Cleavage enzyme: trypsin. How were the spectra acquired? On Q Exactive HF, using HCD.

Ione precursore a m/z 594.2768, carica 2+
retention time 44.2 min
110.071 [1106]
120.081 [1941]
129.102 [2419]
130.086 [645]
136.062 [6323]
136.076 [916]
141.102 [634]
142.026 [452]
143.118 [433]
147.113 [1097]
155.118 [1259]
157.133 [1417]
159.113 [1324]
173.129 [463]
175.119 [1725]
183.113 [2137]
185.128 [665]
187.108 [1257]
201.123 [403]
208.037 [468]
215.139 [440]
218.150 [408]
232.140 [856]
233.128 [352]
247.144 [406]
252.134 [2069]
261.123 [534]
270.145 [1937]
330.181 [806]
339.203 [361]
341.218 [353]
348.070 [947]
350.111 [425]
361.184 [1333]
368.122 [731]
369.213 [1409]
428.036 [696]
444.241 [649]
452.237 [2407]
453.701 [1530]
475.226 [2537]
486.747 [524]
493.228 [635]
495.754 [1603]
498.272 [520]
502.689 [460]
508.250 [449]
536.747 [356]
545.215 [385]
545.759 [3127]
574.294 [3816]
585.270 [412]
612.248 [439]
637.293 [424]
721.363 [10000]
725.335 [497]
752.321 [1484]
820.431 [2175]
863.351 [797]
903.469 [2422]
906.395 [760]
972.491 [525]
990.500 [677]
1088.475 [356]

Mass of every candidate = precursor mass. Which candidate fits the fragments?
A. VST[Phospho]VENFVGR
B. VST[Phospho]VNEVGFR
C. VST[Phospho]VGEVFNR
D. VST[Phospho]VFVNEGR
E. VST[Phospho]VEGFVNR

VST[Phospho]VFVNEGR, candidate D.

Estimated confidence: 99%
Fragment assignments:
721.36  y6
574.29  y5
475.23  y4
903.47  y8-H3PO4
452.24  y8-H3PO4++
820.43  y7
120.08  F immonium
270.15  b3-H3PO4
175.12  y1
495.75  y9-H3PO4++
369.21  b4-H3PO4
361.18  y3
159.11  a2
187.11  b2
232.14  y2
368.12  b3
990.50  y9-H3PO4
350.11  b3-H2O
585.27  precursor-H2O++
247.14  internal-VF
1088.48  y9